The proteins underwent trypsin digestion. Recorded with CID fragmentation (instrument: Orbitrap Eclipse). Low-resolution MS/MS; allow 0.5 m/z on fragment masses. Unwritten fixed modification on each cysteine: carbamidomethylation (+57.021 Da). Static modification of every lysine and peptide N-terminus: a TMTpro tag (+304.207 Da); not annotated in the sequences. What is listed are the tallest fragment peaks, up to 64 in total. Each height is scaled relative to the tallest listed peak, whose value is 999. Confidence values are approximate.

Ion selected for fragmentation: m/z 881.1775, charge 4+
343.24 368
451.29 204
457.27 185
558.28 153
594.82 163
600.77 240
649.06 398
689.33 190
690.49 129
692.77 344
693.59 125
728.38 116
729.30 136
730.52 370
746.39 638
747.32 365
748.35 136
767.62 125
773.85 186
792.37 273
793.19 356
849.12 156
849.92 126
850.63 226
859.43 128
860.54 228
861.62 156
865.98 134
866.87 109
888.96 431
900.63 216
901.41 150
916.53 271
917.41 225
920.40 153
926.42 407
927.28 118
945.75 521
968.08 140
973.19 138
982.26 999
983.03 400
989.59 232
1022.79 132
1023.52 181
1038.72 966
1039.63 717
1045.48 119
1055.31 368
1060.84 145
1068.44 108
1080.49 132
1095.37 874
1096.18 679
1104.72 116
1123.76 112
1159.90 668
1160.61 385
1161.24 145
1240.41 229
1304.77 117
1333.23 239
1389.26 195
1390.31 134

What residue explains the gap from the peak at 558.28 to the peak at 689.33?
Gap of 131.05 observed, consistent with residue mass 131.04 for methionine (M).

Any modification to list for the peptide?
Nope.

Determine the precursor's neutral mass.
(m/z − 1.00728) × 4 = 3520.681 Da.

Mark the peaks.
mz,ion
343.24,y3+
457.27,y4+
558.28,y5+
689.33,y6+
728.38,y7-H2O+
729.30,y7-NH3+
746.39,y7+
747.32,y7+ 13C
792.37,b9++
859.43,y8+
900.63,b11++
916.53,y9+
982.26,b12++
1038.72,b13++
1080.49,b7+
1095.37,b14++
1159.90,b15++

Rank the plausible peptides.
SEDEEDAAKDTYIIECQGIGMTNPNL
Estimated confidence: 99%

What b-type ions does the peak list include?
b7, b9, b11, b12, b13, b14 and b15.

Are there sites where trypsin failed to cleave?
The peptide has 1, after K9.